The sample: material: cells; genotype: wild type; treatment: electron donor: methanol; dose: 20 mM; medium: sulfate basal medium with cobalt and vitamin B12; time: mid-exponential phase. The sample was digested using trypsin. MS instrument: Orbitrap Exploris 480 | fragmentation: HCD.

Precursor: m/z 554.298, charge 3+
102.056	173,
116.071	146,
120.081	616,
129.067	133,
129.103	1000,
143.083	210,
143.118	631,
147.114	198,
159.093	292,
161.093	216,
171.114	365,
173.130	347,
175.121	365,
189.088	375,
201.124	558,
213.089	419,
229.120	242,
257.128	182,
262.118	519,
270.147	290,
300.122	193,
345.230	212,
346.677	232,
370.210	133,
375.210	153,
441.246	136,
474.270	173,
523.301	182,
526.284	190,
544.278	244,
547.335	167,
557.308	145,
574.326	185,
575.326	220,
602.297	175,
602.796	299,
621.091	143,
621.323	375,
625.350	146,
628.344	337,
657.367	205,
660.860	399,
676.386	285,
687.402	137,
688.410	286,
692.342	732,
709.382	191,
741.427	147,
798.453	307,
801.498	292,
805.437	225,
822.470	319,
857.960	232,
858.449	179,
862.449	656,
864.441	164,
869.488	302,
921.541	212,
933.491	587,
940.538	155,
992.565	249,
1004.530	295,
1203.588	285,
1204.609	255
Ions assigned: imm(E) at 102.056; a2 at 161.093; y1 at 175.121; b2 at 189.088; int AAN at 257.128; b3-H2O at 270.147; y3 at 345.230; y6++ at 346.677; int AANL at 370.210; y4 at 474.270; b6 at 544.278; y5-CH4SO at 557.308; y6-CH4SO at 628.344; b7 at 657.367; y6 at 692.342; y7-CH4SO at 741.427; y8-CH4SO at 798.453; y7 at 805.437; y8 at 862.449; y9-CH4SO at 869.488; y9 at 933.491; y10 at 1004.530
Sequence: STVAANLAAGLAM[Oxidation]EGLR (prob. 99%)
Formula: C69H121N21O24S
Theoretical neutral mass: 1659.8614 Da
Intensity explained: 35%
Bond coverage: 10 of 16
From protein: Iron-sulfur cluster carrier protein (C3Y92_04265, A0A4P6HIV9)
Residues: 41-57
Measured neutral mass: 1659.872 Da